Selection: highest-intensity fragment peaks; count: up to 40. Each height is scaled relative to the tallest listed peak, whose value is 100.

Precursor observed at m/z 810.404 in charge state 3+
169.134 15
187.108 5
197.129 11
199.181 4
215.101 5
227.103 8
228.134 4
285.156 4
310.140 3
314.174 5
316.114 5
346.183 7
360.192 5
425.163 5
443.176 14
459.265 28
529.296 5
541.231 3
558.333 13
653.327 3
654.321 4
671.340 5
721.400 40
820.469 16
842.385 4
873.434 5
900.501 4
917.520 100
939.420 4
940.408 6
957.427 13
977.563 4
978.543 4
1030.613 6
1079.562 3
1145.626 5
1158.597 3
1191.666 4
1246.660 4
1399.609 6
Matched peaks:
169.134: int. PV-CO
197.129: int. PV
227.103: int. PE
228.134: b2
285.156: b3
346.183: y3
360.192: int. PVY
443.176: int. DPET
459.265: y4
541.231: b6-NH3
558.333: y5
653.327: b7-H2O
654.321: b7-NH3
671.340: b7
721.400: y6
820.469: y7
842.385: b9
900.501: y8-NH3
917.520: y8
939.420: b10-H2O
940.408: b10-NH3
957.427: b10
1030.613: y9
1145.626: y10
1246.660: y11
1399.609: b14
Putative IDs: {"INGADSLGNDPETDLPVYVLNGR": "99%"}
Mods: none
Formula: C104H165N29O38
Calculated monoisotopic mass: 2428.1870 Da
Intensity explained: 84%
Protein: DNA topoisomerase 1 (topA, A0A1Z3NAT3)
Protein's organism: Bdellovibrio bacteriovorus
Neutral mass: 2428.190 Da
Residues whose order the peaks leave open: I1-N2, A4-L7, G8-N9, P11-E12, N21-R23

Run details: The protease here was trypsin. Method used for fragmentation: HCD.